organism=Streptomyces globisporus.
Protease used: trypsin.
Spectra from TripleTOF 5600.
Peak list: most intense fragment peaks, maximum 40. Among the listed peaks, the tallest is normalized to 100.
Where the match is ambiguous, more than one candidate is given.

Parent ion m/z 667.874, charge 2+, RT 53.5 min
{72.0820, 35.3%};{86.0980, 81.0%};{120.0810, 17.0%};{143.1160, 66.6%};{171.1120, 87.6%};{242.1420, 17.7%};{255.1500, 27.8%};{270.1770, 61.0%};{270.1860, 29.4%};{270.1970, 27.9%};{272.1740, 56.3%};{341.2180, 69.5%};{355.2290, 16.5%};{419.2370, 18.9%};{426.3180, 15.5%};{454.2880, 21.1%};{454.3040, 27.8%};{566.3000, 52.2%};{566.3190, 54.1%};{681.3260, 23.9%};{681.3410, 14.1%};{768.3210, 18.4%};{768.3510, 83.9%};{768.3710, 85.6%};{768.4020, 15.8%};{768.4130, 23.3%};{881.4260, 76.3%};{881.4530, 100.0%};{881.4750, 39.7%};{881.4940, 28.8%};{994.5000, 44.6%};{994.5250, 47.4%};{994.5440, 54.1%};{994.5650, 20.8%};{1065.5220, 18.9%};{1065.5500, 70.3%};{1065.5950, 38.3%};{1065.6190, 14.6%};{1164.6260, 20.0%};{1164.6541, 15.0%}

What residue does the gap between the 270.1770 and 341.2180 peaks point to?
The residue mass of alanine (A) is 71.0371, which matches the gap of 71.0410.

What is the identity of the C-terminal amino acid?
Arginine, R.

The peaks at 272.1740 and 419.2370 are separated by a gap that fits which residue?
A difference of 147.0630 is observed; it matches phenylalanine (F), residue mass 147.0684.

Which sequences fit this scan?
1) GIVALLSDFFPR [99%]

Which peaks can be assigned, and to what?
imm. V	72.0820
imm. L/I	86.0980
imm. F	120.0810
a2	143.1160
b2	171.1120
y2-NH3	255.1500
b3	270.1770
y2	272.1740
b4	341.2180
y3	419.2370
b5	454.3040
y4	566.3000
y5	681.3410
y6	768.3710
y7	881.4530
y8	994.5440
y10	1164.6541